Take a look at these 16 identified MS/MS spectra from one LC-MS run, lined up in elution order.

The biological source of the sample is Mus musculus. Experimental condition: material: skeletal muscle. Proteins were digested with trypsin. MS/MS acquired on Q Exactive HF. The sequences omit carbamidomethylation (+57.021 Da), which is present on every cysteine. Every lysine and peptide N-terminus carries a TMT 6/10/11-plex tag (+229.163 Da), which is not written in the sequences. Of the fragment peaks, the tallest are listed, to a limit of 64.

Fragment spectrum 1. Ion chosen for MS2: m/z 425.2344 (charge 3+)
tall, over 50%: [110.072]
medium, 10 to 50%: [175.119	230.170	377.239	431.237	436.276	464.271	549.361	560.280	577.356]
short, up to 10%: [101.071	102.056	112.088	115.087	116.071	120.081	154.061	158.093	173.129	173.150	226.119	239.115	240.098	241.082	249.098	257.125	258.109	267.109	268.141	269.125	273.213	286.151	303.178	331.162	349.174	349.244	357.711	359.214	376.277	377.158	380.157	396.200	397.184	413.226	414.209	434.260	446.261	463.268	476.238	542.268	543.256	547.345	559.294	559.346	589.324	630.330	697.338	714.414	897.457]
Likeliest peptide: FSLHEQQR (99%)
Peak annotations:
y1: 175.12
y2: 303.18
y3: 431.24
y4: 560.28
y5: 697.34
y5²⁺: 349.17
y7: 897.46
b1: 377.24
b2: 464.27
b3: 577.36
b4: 714.41
b4²⁺: 357.71
y1-NH3: 158.09
y2-NH3: 286.15
y3-NH3: 414.21
y4-H2O: 542.27
y4-NH3: 543.26
b2-H2O: 446.26
b3-H2O: 559.35
b5-H2O²⁺: 413.23
a1: 349.24
a2: 436.28
a3: 549.36
int HE-CO: 239.12
int EQ-H2O: 240.10
int HE-H2O: 249.10
int QQ: 257.13
int EQ: 258.11
int HE: 267.11
immonium Q: 101.07
immonium E: 102.06
immonium H: 110.07
immonium R-NH3: 112.09
immonium F: 120.08
tag ion: 230.17

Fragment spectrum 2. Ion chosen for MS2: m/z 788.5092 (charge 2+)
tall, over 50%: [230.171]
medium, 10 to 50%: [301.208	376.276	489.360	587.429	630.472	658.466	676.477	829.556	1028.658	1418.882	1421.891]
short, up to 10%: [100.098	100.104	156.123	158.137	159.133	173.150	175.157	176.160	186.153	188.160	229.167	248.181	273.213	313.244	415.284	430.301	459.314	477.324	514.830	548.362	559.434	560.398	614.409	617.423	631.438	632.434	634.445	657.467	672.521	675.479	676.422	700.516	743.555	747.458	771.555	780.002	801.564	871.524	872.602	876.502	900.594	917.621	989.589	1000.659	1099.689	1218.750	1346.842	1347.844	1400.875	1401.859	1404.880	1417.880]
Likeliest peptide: KLEAQATK (99%)
Peak annotations:
y1: 376.28
y2: 477.32
y3: 548.36
y4: 676.42
y5: 747.46
y6: 876.50
y7: 989.59
b1: 587.43
b2: 700.52
b3: 829.56
b4: 900.59
b5: 1028.66
b5²⁺: 514.83
b6: 1099.69
y2-H2O: 459.31
a1: 559.43
a2: 672.52
a3: 801.56
a4: 872.60
a5: 1000.66
precursor-NH3²⁺: 780.00
tag ion: 230.17

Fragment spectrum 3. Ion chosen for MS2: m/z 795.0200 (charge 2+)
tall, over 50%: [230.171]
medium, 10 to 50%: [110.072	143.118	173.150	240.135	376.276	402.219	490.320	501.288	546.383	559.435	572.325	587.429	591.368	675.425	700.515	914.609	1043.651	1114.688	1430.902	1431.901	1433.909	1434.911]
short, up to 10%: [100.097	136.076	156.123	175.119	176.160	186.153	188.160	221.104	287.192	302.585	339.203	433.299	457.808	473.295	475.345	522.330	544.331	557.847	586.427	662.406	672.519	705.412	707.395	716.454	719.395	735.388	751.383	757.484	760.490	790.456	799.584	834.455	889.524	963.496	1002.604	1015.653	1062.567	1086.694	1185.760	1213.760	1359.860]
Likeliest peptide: KIVDEAVK (99%)
Peak annotations:
y1: 376.28
y2: 475.35
y3: 546.38
y4: 675.43
y5: 790.46
y6: 889.52
y7: 1002.60
b1: 587.43
b2: 700.52
b3: 799.58
b4: 914.61
b4²⁺: 457.81
b5: 1043.65
b5²⁺: 522.33
b6: 1114.69
b6²⁺: 557.85
b7: 1213.76
a1: 559.44
a2: 672.52
a5: 1015.65
a6: 1086.69
a7: 1185.76
tag ion: 230.17

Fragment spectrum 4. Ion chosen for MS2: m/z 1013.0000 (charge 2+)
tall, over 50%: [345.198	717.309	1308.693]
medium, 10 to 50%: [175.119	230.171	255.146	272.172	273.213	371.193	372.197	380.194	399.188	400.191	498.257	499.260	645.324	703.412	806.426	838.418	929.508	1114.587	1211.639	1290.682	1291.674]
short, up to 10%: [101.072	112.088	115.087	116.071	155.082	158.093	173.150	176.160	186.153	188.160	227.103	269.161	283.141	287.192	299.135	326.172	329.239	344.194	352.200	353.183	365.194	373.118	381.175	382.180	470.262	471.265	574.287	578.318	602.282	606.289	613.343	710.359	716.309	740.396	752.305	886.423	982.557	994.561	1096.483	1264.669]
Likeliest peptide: DPCDPPGQPEVTNITR (99%)
Peak annotations:
y1: 175.12
y6: 703.41
y8: 929.51
y10: 1114.59
y11: 1211.64
y12: 1308.69
b1: 345.20
b3: 602.28
b4: 717.31
y1-NH3: 158.09
y12-H2O: 1290.68
y12-NH3: 1291.67
a3: 574.29
int PG: 155.08
int PE: 227.10
int PGQ: 283.14
int PEV: 326.17
int PCD: 373.12
int PPGQ: 380.19
int PPGQPE: 606.29
immonium Q: 101.07
immonium R-NH3: 112.09
tag ion: 230.17

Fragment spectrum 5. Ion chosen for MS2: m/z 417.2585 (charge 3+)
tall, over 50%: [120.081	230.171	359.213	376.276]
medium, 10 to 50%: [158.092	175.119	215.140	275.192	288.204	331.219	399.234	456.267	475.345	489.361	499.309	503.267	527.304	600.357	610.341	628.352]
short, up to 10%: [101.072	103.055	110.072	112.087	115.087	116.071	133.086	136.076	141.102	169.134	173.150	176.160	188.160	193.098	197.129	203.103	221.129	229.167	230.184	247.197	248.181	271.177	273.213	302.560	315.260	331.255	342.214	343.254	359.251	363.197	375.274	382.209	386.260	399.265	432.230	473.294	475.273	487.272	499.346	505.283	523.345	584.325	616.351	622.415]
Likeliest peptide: EPATFVK (98%)
Peak annotations:
y1: 376.28
y2: 475.35
y3: 622.42
b1: 359.21
b2: 456.27
b3: 527.30
b4: 628.35
y1-NH3: 359.25
b4-H2O: 610.34
a1: 331.22
a3: 499.31
a4: 600.36
immonium F: 120.08
tag ion: 230.17

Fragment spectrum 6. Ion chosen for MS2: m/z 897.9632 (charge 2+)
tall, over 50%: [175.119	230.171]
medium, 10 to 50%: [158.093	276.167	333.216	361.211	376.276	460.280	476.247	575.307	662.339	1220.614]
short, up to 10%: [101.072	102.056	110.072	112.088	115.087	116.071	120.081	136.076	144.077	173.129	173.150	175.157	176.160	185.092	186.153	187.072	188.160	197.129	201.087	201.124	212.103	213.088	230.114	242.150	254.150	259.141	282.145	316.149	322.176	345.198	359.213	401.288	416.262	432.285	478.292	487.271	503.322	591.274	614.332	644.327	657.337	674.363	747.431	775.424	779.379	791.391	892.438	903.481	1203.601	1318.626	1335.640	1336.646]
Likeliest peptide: MVDSLQTSLDAETR (99%)
Peak annotations:
y1: 175.12
y2: 276.17
y4: 476.25
y5: 591.27
y7: 791.39
y8: 892.44
y11: 1220.61
y12: 1335.64
b1: 361.21
b2: 460.28
b3: 575.31
b4: 662.34
b5: 775.42
b6: 903.48
y1-NH3: 158.09
y2-NH3: 259.14
y12-NH3: 1318.63
b4-H2O: 644.33
a1: 333.22
a2: 432.29
a5: 747.43
int SL-CO: 173.13
int DA: 187.07
int AE: 201.09
int SL: 201.12
int QT-H2O: 212.10
int QT: 230.11
int LQ: 242.15
int DSL: 316.15
immonium Q: 101.07
immonium E: 102.06
immonium R-NH3: 112.09
tag ion: 230.17
y12 13C: 1336.65

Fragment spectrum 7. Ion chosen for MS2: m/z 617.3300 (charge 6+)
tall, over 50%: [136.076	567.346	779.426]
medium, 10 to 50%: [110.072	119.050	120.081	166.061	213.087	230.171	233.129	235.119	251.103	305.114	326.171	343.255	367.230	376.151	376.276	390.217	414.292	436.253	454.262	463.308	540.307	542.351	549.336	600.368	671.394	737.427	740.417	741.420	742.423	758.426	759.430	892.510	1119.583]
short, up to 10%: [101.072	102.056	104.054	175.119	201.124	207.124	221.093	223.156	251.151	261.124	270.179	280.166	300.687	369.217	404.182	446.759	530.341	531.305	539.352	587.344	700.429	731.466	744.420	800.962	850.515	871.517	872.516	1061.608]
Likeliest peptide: HSLPDLPYDYGALEPHINAQIM(+15.99)QLHHSK (90%)
Peak annotations:
y1: 376.28
y2: 463.31
y3: 600.37
y3²⁺: 300.69
y4: 737.43
y4²⁺: 369.22
y5: 850.52
b1: 367.23
b2: 454.26
b3: 567.35
b5: 779.43
b5²⁺: 390.22
b6: 892.51
b6²⁺: 446.76
y7-CH4SO: 1061.61
b2-H2O: 436.25
b3-H2O: 549.34
a3: 539.35
int SL: 201.12
int PH-CO: 207.12
int PD: 213.09
int YG: 221.09
int HI-CO: 223.16
int PY-CO: 233.13
int PH: 235.12
int HI: 251.15
int PY: 261.12
int LPD: 326.17
int PYD: 376.15
immonium Q: 101.07
immonium E: 102.06
immonium M: 104.05
immonium H: 110.07
immonium Y: 136.08
tag ion: 230.17

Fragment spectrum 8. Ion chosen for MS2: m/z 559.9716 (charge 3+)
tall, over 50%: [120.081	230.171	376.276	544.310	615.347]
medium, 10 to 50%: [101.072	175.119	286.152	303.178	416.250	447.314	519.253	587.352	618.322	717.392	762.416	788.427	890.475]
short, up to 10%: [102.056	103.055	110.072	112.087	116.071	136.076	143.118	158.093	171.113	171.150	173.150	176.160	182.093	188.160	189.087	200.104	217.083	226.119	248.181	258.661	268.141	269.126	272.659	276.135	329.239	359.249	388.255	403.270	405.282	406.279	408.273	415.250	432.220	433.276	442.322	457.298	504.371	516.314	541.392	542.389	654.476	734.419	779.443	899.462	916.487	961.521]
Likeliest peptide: WQAFQAVVSEQR (99%)
Peak annotations:
y1: 175.12
y2: 303.18
y3: 432.22
y4: 519.25
y5: 618.32
y6: 717.39
y7: 788.43
y8: 916.49
b1: 416.25
b2: 544.31
b3: 615.35
b4: 762.42
b5: 890.48
y1-NH3: 158.09
y2-NH3: 286.15
y8-NH3: 899.46
a1: 388.26
a2: 516.31
a3: 587.35
a4: 734.42
int AV-CO: 143.12
int AV: 171.11
int SE-CO: 189.09
int QA: 200.10
int SE: 217.08
int FQ: 276.14
immonium Q: 101.07
immonium E: 102.06
immonium R-NH3: 112.09
immonium F: 120.08
tag ion: 230.17

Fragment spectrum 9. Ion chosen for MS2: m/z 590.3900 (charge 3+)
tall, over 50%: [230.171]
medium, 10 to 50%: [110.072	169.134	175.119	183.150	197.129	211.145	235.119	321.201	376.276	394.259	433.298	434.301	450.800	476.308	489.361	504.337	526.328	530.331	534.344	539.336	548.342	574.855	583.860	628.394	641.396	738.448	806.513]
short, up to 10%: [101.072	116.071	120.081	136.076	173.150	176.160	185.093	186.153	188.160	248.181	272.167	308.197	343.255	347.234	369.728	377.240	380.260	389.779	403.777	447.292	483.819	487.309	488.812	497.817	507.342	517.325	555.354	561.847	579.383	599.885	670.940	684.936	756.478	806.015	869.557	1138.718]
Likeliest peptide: AKELLGQGLLLR (90%)
Peak annotations:
y1: 175.12
y7: 756.48
y8: 869.56
b3²⁺: 394.26
b4²⁺: 450.80
b5²⁺: 507.34
b7²⁺: 599.89
b8²⁺: 628.39
b9²⁺: 684.94
immonium Q: 101.07
tag ion: 230.17

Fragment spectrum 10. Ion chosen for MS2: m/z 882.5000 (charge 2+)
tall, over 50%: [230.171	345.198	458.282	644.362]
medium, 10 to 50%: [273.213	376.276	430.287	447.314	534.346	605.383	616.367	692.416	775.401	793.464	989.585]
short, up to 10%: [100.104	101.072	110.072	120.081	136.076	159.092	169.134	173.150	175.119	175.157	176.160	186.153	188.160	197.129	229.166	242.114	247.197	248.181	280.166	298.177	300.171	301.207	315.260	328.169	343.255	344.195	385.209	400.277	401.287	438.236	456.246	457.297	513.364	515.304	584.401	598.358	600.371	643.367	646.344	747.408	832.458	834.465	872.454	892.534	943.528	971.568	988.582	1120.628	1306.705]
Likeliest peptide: DIWMPVTSASAK (99%)
Peak annotations:
y1: 376.28
y2: 447.31
y3: 534.35
y4: 605.38
y5: 692.42
y6: 793.46
y7: 892.53
y8: 989.59
y9: 1120.63
y10: 1306.71
b1: 345.20
b2: 458.28
b3: 644.36
b4: 775.40
b5: 872.45
y8-H2O: 971.57
a2: 430.29
a3: 616.37
a4: 747.41
int PV-CO: 169.13
int PV: 197.13
int PVT-H2O: 280.17
int PVT: 298.18
int IW: 300.17
int MPV: 328.17
int PVTS: 385.21
int PVTSA: 456.25
immonium W: 159.09
tag ion: 230.17

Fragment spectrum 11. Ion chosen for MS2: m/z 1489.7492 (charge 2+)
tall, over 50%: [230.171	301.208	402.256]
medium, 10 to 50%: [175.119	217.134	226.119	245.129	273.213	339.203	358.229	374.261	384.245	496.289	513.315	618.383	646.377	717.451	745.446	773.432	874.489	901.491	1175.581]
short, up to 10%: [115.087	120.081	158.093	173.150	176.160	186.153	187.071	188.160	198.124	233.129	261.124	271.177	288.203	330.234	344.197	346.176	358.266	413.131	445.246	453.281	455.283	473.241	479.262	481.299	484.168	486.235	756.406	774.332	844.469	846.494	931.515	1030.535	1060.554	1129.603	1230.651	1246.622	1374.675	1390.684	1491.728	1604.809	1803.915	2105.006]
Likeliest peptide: ATPFVEGEDAQITCTVEGAPYPQIR (99%)
Peak annotations:
y1: 175.12
y2: 288.20
y4: 513.32
y6: 773.43
y7: 844.47
y8: 901.49
y9: 1030.54
y10: 1129.60
y11: 1230.65
y12: 1390.68
y13: 1491.73
y14: 1604.81
y16: 1803.92
y19: 2105.01
b1: 301.21
b2: 402.26
b4: 646.38
b5: 745.45
b6: 874.49
b7: 931.52
b8: 1060.55
b9: 1175.58
b10: 1246.62
b11: 1374.68
y1-NH3: 158.09
y2-NH3: 271.18
y4-NH3: 496.29
y6-NH3: 756.41
b2-H2O: 384.25
b3-H2O: 481.30
a1: 273.21
a2: 374.26
a4: 618.38
a5: 717.45
a6: 846.49
int EG: 187.07
int PQ-CO: 198.12
int PF-CO: 217.13
int PQ: 226.12
int PY-CO: 233.13
int PF: 245.13
int PY: 261.12
int PQI: 339.20
int PFV: 344.20
int TPF: 346.18
int TPFV: 445.25
int PFVE: 473.24
int PYPQ: 486.24
immonium F: 120.08
tag ion: 230.17

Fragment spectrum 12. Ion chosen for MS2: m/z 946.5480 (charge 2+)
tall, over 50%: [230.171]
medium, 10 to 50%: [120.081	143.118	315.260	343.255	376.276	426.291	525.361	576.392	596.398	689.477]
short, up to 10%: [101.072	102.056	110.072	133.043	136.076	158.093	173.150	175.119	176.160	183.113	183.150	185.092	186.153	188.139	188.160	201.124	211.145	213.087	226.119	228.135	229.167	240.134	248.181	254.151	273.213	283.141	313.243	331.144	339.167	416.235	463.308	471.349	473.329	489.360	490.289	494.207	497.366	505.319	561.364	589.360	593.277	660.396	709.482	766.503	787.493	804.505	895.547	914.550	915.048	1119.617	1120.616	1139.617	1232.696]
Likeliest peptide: IM(+15.99)VALGEEDLSIK (99%)
Peak annotations:
y1: 376.28
y2: 489.36
y3: 576.39
y4: 689.48
y5: 804.51
y8: 1119.62
y9: 1232.70
b1: 343.26
b2: 490.29
b3: 589.36
b4: 660.40
y2-H2O: 471.35
b2-CH4SO: 426.29
b3-CH4SO: 525.36
b4-CH4SO: 596.40
b5-CH4SO: 709.48
b6-CH4SO: 766.50
b7-CH4SO: 895.55
b9-CH4SO: 1139.62
a1: 315.26
a3: 561.36
precursor-CH4SO²⁺: 914.55
immonium E: 102.06
tag ion: 230.17
precursor-CH4SO²⁺ 13C: 915.05
y8 13C: 1120.62

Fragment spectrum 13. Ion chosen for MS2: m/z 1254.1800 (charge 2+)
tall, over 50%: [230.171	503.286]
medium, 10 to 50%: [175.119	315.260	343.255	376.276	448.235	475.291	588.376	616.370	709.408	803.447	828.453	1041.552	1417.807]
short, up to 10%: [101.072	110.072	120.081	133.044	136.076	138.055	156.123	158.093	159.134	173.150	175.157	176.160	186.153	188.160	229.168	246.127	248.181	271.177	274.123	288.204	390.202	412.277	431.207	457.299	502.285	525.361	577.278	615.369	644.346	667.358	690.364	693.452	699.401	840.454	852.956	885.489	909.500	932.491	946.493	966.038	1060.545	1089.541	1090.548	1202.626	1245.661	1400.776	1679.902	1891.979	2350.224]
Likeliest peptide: LCLPDFDKQELLECIR (99%)
Peak annotations:
y1: 175.12
y2: 288.20
y3: 448.24
y4: 577.28
y5: 690.36
y6: 803.45
y7: 932.49
y8: 1060.55
y9: 1417.81
y9²⁺: 709.41
y11: 1679.90
y11²⁺: 840.45
y13: 1891.98
y13²⁺: 946.49
b1: 343.26
b2: 503.29
b3: 616.37
b5: 828.45
b7: 1090.55
b10²⁺: 852.96
b11²⁺: 909.50
b12²⁺: 966.04
y1-NH3: 158.09
y2-NH3: 271.18
y3-NH3: 431.21
y9-NH3: 1400.78
a1: 315.26
a2: 475.29
a3: 588.38
precursor-NH3²⁺: 1245.66
int CL-CO: 246.13
int CL: 274.12
int KQE: 615.37
immonium Q: 101.07
immonium F: 120.08
immonium C(cam): 133.04
tag ion: 230.17

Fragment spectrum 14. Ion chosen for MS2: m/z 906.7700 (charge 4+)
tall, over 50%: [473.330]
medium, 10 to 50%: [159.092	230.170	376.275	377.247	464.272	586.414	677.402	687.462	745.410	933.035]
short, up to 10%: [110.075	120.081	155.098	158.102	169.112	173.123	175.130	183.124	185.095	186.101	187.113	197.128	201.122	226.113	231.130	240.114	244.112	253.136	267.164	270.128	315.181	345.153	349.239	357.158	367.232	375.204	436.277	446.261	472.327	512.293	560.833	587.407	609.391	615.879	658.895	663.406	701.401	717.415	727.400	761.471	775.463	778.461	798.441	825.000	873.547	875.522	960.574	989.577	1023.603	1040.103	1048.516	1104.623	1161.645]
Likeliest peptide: FSPPSPPGKPVVTDITENAATVSWTLPK (99%)
Peak annotations:
y1: 376.28
y2: 473.33
y3: 586.41
y4: 687.46
y5: 873.55
y6: 960.57
b2: 464.27
b5: 745.41
b9²⁺: 677.40
b11²⁺: 775.46
b12²⁺: 825.00
b13²⁺: 875.52
b14²⁺: 933.04
b15²⁺: 989.58
b16²⁺: 1040.10
b17²⁺: 1104.62
b18²⁺: 1161.65
b2-H2O: 446.26
b5-H2O: 727.40
b10-NH3²⁺: 717.42
a2: 436.28
int PV: 197.13
int VT: 201.12
int PPGK: 609.39
immonium F: 120.08
immonium W: 159.09
tag ion: 230.17

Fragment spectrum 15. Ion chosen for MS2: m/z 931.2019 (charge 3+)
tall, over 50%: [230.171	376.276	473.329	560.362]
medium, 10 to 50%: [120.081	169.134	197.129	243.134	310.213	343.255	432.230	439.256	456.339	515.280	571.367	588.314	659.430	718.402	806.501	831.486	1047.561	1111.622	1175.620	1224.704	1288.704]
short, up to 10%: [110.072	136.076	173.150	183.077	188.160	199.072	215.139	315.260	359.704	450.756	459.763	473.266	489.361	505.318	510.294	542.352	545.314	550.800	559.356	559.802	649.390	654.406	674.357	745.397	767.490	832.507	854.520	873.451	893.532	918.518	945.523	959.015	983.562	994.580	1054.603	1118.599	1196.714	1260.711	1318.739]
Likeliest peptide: LIDM(+15.99)LSEAGLPVIEATSFVSPK (90%)
Peak annotations:
y1: 376.28
y2: 473.33
y3: 560.36
y4: 659.43
y5: 806.50
y6: 893.53
y7: 994.58
b1: 343.26
b2: 456.34
b3: 571.37
b4: 718.40
b5: 831.49
b6: 918.52
b7: 1047.56
b8: 1118.60
b9: 1175.62
b10: 1288.70
y3-H2O: 542.35
b4-CH4SO: 654.41
b5-CH4SO: 767.49
b6-CH4SO: 854.52
b7-CH4SO: 983.56
b8-CH4SO: 1054.60
b9-CH4SO: 1111.62
b10-CH4SO: 1224.70
a1: 315.26
a10: 1260.71
int PV-CO: 169.13
int PV: 197.13
int IE-CO: 215.14
int IE: 243.13
int LPV: 310.21
int PVIE: 439.26
int PVIEA: 510.29
immonium F: 120.08
tag ion: 230.17

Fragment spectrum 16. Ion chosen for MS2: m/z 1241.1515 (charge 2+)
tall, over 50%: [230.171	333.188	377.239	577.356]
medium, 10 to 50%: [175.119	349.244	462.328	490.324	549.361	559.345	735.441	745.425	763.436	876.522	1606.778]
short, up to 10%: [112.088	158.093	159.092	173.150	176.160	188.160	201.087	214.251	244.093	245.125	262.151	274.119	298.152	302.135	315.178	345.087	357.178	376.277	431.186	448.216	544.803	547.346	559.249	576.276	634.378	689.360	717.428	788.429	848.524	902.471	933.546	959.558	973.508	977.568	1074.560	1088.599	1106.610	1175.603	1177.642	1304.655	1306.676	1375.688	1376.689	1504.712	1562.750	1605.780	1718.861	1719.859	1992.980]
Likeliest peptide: FLSWITEAETTANVLQDASR (99%)
Peak annotations:
y1: 175.12
y2: 262.15
y3: 333.19
y4: 448.22
y5: 576.28
y6: 689.36
y7: 788.43
y8: 902.47
y9: 973.51
y10: 1074.56
y11: 1175.60
y12: 1304.66
y13: 1375.69
y15: 1605.78
y16: 1718.86
b1: 377.24
b2: 490.32
b3: 577.36
b4: 763.44
b5: 876.52
b6: 977.57
b7: 1106.61
b8: 1177.64
y1-NH3: 158.09
y2-NH3: 245.13
y3-H2O: 315.18
y4-NH3: 431.19
y5-NH3: 559.25
b3-H2O: 559.35
b4-H2O: 745.43
b6-H2O: 959.56
b7-H2O: 1088.60
a1: 349.24
a2: 462.33
a3: 549.36
a4: 735.44
a5: 848.52
int EA: 201.09
int QD: 244.09
int SW: 274.12
int TEA: 302.14
int LQD: 357.18
immonium R-NH3: 112.09
immonium W: 159.09
tag ion: 230.17
y13 13C: 1376.69
y15 13C: 1606.78
y16 13C: 1719.86